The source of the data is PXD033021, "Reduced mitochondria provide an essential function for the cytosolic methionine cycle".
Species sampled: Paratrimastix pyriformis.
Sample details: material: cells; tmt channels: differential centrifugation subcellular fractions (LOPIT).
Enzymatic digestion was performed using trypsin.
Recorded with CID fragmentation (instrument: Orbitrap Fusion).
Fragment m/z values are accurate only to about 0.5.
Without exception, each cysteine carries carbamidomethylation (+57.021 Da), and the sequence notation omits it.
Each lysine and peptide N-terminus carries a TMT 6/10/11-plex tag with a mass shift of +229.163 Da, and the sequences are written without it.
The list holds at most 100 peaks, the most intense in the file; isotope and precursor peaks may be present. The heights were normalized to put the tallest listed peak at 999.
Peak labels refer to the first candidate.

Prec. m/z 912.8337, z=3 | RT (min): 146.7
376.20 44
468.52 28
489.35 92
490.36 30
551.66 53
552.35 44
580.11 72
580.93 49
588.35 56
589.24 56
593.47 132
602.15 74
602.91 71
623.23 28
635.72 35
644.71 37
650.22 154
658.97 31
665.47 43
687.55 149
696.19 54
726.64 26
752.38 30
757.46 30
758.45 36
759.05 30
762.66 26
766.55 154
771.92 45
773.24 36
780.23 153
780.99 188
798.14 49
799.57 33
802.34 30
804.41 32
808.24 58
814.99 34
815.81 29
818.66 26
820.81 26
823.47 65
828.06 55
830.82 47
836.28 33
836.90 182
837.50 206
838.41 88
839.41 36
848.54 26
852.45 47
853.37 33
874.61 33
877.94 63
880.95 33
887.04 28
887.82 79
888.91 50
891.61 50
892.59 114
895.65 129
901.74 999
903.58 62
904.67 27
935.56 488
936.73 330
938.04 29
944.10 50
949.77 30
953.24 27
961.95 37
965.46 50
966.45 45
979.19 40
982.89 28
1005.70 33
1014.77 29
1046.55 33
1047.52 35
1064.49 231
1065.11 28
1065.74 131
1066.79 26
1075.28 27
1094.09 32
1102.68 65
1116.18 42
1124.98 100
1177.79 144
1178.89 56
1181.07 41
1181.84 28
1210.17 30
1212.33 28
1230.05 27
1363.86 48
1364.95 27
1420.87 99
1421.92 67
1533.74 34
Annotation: y2+ +IK (489.35); y3+ +V (588.35); y6+ +PSY (935.56); y7+ +E (1064.49); y8+ +L (1177.79); y9+ +W (1363.86); y10+ +G (1420.87); y11+ +I (1533.74); b5+ (852.45); b6+ +L (965.46); b7+ +H (1102.68); b10++ +TIG (687.55); b11++ +W (780.23); b12++ +L (836.90); b13++ +E (901.74); b17++ (1124.98); b8-H2O++ (593.47); b13-H2O++ (892.59); b9-H2O++ or b9-NH3++ (650.22); y2+ isotope (490.36); b5+ isotope (853.37); y6+ isotope (936.73); y8+ isotope (1178.89); y9+ isotope (1364.95); y10+ isotope (1421.92)
Possible peptides: {"AMEQYLHTIGWLEPSYVIK": "99%"}
Precursor error: +1.1 ppm
Share of listed intensity explained: 52%
Protein match: Vacuolar protein sorting-associated protein 11 homolog (PAPYR_4711, A0ABQ8UJK0)
Residues: 497-515
Protein's organism: Paratrimastix pyriformis
Observed mass: 2735.479 Da